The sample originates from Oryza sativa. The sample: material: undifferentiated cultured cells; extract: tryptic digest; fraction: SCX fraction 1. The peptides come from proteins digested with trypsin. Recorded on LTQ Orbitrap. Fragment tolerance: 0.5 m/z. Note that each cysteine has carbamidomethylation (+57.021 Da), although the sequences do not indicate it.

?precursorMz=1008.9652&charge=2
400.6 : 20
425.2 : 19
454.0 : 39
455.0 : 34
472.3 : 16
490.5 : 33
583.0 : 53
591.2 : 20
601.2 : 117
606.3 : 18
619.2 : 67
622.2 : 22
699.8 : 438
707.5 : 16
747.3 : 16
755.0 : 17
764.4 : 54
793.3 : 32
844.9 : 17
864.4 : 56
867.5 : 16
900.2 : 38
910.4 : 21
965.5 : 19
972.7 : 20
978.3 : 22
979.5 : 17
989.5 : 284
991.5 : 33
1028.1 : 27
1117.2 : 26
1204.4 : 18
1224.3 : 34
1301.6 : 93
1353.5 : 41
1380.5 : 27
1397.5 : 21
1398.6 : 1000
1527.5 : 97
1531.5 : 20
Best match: SSDSIEPPSQPVETTDEAK
Certainty: 99%
Molecular formula: C83H133N21O37
Bond coverage: 8 of 18
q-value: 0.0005
Protein: Os05g0349500 protein (Os05g0349500, B9FH06)
Measured neutral mass: 2015.916 Da
Order taken from the database: S1-D3, S4-I5, P8-S9, P11-V12, T14-K19
What each peak is: y_7 = 793.3, y_9 = 989.5, y_10 = 1117.2, y_12 = 1301.6, y_13 = 1398.6, y_13 2+ = 699.8, y_14 = 1527.5, y_14 2+ = 764.4, y_16 2+ = 864.4, b_6 = 619.2, b_9 = 900.2, b_10 = 1028.1, b_12 = 1224.3, b_13 = 1353.5, y_13-H2O = 1380.5, b_6-H2O = 601.2